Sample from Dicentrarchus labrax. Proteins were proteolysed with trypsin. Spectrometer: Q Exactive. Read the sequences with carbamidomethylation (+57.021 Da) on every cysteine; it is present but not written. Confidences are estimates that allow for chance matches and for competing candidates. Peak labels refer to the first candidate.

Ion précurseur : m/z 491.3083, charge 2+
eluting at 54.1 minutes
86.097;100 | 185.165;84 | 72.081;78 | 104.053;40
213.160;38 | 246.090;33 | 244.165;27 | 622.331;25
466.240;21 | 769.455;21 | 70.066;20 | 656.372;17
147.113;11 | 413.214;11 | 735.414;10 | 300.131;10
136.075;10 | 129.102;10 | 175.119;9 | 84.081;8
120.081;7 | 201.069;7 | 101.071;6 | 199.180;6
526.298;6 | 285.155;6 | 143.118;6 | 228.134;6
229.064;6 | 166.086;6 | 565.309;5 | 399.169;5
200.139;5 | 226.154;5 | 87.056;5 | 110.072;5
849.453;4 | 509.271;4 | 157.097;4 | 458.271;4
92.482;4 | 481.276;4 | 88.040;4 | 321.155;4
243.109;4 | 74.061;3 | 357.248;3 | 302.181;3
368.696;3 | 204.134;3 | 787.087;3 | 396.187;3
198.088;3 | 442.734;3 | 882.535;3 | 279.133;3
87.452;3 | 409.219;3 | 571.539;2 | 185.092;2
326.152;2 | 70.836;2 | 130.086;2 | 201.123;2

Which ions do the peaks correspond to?
m/z 147.113: y1
m/z 244.165: y2
m/z 357.248: y3
m/z 656.372: y6
m/z 769.455: y7
m/z 882.535: y8
m/z 213.160: b2
m/z 129.102: y1-H2O
m/z 130.086: y1-NH3
m/z 226.154: y2-H2O
m/z 185.165: a2
m/z 243.109: int. NQ
m/z 285.155: int. LGN
m/z 300.131: int. GNQ
m/z 413.214: int. LGNQ
m/z 70.066: imm. P
m/z 72.081: imm. V
m/z 84.081: imm. K-NH3
m/z 86.097: imm. L/I
m/z 87.056: imm. N
m/z 101.071: imm. Q

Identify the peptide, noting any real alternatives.
VLLGNQLPK - 99%
Probable second peptide in the scan: MNLGVGAYR, 2+, precursor 490.75. Ions: y1 175.119, b2 246.090, y3 409.219, y4 466.240, y5 565.309, y6 622.331, y7 735.414, y8 849.453